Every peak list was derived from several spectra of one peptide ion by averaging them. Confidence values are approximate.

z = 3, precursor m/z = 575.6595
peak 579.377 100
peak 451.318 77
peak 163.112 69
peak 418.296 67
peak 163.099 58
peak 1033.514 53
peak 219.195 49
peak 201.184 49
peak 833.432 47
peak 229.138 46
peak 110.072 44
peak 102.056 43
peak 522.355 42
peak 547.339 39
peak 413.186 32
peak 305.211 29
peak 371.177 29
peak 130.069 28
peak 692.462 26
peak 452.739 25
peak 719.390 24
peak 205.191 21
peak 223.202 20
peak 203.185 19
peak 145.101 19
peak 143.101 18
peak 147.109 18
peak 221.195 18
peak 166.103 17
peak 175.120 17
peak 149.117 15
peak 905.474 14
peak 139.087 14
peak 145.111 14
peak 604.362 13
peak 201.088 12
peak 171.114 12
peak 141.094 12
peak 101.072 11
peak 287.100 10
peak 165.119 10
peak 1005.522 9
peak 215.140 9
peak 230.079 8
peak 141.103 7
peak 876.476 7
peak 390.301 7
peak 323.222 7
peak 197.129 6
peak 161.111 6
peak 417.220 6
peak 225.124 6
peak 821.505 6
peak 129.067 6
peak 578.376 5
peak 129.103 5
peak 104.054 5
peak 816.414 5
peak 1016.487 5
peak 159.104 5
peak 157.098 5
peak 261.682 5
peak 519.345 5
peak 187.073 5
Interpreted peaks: y1 +K(itraq8) 451.318, y2 +A 522.355, y2 2+ 261.682, y3 +G 579.377, y4 +L 692.462, y5 +E 821.505, b1 +(itraq8)-L 418.296, b2 +E 547.339, b3 +G 604.362, b4 +N(deam) 719.390, b5 +N 833.432, b7 +AE 1033.514, b7-NH3 1016.487, a1 390.301, a2 519.345, a7 1005.522, internal-GN(deam)N 287.100, imm. E 102.056, whole tag 305.211
Best match: (itraq8)-LEGN(deam)NAELGAK(itraq8) [probable]; else (itraq8)-LEGNN(deam)AELGAK(itraq8) [outside chance]
The peaks do not settle the modification site.
Molecular formula: C60[13C]14H125N19[15N]2O25; Calculated mass: 1723.9566 Da; Protein match: Succinate--CoA ligase [ADP-forming] subunit beta (sucC, P0A836); Location: 349-359; Residues whose order the peaks leave open: none

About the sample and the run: Taxon: Escherichia coli. Ions fragmented via HCD.